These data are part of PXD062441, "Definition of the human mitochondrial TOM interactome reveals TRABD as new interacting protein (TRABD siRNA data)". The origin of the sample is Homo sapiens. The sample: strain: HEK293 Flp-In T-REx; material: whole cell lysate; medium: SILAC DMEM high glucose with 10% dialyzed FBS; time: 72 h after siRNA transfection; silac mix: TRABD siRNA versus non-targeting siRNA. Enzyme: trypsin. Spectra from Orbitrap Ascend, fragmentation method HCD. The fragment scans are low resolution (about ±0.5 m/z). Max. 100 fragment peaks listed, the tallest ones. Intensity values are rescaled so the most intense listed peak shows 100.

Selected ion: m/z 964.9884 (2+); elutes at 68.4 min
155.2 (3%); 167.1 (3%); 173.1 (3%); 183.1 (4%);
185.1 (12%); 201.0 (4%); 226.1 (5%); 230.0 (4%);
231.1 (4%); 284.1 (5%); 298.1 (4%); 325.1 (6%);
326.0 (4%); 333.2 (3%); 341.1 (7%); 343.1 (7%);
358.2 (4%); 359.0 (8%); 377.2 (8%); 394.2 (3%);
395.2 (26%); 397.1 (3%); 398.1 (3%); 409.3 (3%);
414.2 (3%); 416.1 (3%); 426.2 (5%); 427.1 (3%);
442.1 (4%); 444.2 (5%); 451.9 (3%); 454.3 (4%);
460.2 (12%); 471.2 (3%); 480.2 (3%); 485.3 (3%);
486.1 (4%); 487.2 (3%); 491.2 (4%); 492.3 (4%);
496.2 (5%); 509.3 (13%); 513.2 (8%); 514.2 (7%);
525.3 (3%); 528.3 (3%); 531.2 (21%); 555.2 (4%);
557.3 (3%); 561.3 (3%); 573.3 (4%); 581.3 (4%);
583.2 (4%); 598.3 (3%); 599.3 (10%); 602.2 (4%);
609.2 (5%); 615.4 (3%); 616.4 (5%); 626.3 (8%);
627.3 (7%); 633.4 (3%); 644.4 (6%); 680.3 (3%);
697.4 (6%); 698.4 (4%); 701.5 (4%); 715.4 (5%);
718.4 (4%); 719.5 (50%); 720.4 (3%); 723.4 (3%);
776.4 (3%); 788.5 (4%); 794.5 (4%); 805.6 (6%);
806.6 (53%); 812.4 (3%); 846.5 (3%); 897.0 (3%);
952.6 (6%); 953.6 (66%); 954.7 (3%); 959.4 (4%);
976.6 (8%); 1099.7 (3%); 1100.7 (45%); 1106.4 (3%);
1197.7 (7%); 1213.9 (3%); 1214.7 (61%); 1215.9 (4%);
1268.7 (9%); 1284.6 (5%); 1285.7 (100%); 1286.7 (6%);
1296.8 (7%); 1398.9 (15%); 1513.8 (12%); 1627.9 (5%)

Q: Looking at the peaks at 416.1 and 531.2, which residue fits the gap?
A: The match is aspartate (D): gap 115.1, residue mass 115.0.

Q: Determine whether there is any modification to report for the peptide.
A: Yes, as follows: a heavy SILAC label on R17.

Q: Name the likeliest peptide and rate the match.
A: ATENDIANFFSPLNPIR(+10)
Probability correct: 0.99

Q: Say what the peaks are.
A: 155.2 [b2-H2O] | 173.1 [b2] | 185.1 [y1] | 284.1 [b3-H2O] | 377.2 [y3-H2O] | 395.2 [y3] | 416.1 [b4] | 509.3 [y4] | 513.2 [b5-H2O] | 531.2 [b5] | 599.3 [y10-H2O 2+ or y10-NH3 2+] | 616.4 [a6] | 626.3 [b6-H2O] | 644.4 [b6] | 697.4 [b7-H2O] | 701.5 [y6-H2O] | 715.4 [b7] | 719.5 [y6] | 720.4 [y6 iso1] | 788.5 [y7-H2O] | 806.6 [y7] | 812.4 [b8-NH3] | 953.6 [y8] | 954.7 [y8 iso1] | 959.4 [b9-NH3] | 976.6 [b9] | 1100.7 [y9] | 1106.4 [b10-NH3] | 1197.7 [y10-NH3] | 1214.7 [y10] | 1268.7 [y11-NH3] | 1285.7 [y11] | 1286.7 [y11 iso1] | 1398.9 [y12] | 1513.8 [y13] | 1627.9 [y14]

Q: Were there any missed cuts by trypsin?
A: No.

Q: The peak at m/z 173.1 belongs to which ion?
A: That's b2 at m/z 173.1, in other words the first 2 residues (AT), charge 1+.

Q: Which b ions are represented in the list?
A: b2, b4, b5, b6, b7 and b9.